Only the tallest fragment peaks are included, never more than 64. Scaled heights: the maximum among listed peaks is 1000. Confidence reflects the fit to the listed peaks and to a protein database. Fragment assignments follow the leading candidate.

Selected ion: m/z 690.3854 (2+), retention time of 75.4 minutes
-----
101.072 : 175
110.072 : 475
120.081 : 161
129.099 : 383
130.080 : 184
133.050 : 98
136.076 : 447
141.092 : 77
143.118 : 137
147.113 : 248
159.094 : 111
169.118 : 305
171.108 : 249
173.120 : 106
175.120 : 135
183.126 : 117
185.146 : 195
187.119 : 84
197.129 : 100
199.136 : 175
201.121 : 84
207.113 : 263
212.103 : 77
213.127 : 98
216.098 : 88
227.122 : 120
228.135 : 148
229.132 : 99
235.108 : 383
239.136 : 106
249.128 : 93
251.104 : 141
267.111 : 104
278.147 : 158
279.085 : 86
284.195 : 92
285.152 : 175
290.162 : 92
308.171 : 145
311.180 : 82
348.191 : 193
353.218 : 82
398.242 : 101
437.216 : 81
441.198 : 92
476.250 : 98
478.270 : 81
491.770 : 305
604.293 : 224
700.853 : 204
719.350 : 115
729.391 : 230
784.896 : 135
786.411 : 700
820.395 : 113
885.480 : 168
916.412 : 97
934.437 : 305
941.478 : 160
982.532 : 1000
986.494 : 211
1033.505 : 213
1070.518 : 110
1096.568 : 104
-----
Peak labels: 175.120 y1 +R, 729.391 y6, 786.411 y7 +G, 885.480 y8 +V, 982.532 y9 +P, 491.770 y9^2+, 1096.568 y10 +N, 284.195 b3 +IGL, 398.242 b4 +N, 478.270 b5-NH3, 143.118 a2, 101.072 immonium Q
Candidate: IGLNPVGPESQIR
Assignment confidence: 0.99
Monoisotopic mass: 1378.7569 Da
Error: -0.4 ppm
Intensity explained: 28%
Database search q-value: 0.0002
Protein: BPI fold-containing family B member 2 (BPIFB2, Q8N4F0)

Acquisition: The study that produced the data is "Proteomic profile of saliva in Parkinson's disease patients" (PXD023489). Sample origin: Homo sapiens. Sample conditions: material: saliva. Peptides were produced with trypsin as the protease. Instrument used: Q Exactive.